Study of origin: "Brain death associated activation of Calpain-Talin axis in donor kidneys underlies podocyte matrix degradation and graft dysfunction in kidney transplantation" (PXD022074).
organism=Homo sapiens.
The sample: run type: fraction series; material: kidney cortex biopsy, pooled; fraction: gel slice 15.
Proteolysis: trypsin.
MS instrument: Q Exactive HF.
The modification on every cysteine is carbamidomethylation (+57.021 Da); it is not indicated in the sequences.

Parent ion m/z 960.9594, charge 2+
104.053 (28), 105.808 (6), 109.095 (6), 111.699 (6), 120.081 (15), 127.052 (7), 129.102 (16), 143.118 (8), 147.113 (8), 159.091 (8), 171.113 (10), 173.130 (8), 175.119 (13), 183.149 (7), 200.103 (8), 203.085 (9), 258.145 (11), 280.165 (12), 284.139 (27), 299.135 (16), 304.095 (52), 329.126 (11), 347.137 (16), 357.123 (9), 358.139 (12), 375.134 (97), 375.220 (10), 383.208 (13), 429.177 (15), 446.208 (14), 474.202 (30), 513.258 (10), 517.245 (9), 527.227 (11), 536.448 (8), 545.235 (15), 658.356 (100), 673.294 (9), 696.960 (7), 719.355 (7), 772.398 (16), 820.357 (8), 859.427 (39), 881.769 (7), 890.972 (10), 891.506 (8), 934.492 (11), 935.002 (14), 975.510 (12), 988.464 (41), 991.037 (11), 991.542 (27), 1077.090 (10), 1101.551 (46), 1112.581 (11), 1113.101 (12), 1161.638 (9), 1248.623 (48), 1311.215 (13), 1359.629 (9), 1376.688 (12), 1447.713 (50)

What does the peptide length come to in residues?
The peptide is 17 residues long.

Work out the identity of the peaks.
ion	m/z
y5	658.356
b4	375.134
b3	304.095
y12	1447.713
y10	1248.623
y9	1101.551
y8	988.464
y7	859.427
b5	474.202
Imm-M	104.053
int PW	284.139
y1-H2O	129.102
y6	772.398
int SNP	299.135
a4	347.137
Imm-F	120.081
b6	545.235
a5	446.208
int PWV	383.208
y11	1376.688
y2-H2O	258.145
b6-H2O	527.227
y3	375.220
int AV	171.113
b7	673.294
int MA	203.085
a6	517.245
b4-H2O	357.123
int AQ	200.103
y1	147.113
Imm-W	159.091
int AV-CO	143.118
b8	820.357

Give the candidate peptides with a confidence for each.
N[Deamidated]GMAVAQFLESNPWVEK (prob. 98%)

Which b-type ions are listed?
b3, b4, b5, b6, b7 and b8.

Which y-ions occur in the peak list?
y1, y3, y5, y6, y7, y8, y9, y10, y11 and y12.

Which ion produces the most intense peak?
The ion y5 gives the peak at m/z 658.356; it corresponds to the last 5 residues (PWVEK), charge 1+.